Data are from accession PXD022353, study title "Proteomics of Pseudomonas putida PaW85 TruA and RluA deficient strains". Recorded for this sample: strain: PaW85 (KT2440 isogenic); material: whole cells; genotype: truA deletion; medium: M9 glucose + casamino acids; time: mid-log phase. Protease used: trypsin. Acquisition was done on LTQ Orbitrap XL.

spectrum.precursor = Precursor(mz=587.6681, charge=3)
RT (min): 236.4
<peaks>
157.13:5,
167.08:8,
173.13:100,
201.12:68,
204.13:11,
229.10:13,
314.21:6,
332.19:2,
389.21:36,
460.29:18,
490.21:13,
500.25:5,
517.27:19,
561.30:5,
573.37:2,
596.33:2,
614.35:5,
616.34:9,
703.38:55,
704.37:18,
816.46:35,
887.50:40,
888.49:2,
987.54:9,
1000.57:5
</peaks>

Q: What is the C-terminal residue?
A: Lysine, written K.

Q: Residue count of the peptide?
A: It has 18 residues.

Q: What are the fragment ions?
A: a2 173.13, y2 204.13, b3 314.21, y3 332.19, y4 389.21, y5-NH3 500.25, y5 517.27, b7-H2O 596.33, b7 614.35, y6 616.34, y7 703.38, y8 816.46, y9 887.50, y10 1000.57

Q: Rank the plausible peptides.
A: SLLASAAFIALSVQGQGK (prob. 0.99)

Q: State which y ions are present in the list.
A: y2, y3, y4, y5, y6, y7, y8, y9 and y10.

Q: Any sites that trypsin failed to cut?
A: No.

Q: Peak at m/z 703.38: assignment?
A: The ion observed at m/z 703.38 is y7. It represents the last 7 residues (SVQGQGK), charge 1+.

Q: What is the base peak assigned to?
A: What appears at m/z 173.13 is a2, namely the first 2 residues (SL), charge 1+, minus CO.